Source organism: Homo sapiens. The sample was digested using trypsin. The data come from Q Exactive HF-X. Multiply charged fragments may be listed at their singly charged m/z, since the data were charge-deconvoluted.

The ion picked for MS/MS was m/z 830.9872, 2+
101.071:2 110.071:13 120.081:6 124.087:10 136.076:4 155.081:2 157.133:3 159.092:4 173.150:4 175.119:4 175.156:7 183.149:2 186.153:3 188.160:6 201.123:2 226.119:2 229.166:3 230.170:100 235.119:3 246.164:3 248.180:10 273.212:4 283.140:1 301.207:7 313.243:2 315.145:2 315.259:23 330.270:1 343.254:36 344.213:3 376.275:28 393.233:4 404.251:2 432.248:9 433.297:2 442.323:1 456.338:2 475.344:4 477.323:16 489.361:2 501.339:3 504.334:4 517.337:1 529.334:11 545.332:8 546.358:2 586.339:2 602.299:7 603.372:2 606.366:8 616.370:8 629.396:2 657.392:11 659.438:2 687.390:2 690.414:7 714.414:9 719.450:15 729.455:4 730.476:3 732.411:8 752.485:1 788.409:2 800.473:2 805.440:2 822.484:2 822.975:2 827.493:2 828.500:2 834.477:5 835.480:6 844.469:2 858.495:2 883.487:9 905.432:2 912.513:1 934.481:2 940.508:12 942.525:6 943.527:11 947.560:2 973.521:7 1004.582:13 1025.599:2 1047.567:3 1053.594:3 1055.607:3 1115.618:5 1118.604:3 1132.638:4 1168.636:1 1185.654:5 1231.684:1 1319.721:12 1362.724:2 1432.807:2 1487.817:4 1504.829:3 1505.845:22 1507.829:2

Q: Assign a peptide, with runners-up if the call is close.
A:
1) (+229.16)-IWQGIDIETK(+229.16), 99%

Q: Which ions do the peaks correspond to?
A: imm(Q) = 101.071; imm(W) = 159.092; tag ion = 230.170; a1 = 315.259; b1 = 343.254; y1 = 376.275; y2 = 477.323; a2 = 501.339; b2 = 529.334; y3 = 606.366; a3 = 629.396; b3 = 657.392; b4 = 714.414; y4 = 719.450; b5 = 827.493; b5+i = 828.500; y5 = 834.477; b6 = 942.525; y6 = 947.560; y7 = 1004.582; b7 = 1055.607; y8-NH3 = 1115.618; y8 = 1132.638

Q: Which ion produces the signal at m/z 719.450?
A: m/z 719.450 is y4: the last 4 residues (IETK), charge 1+.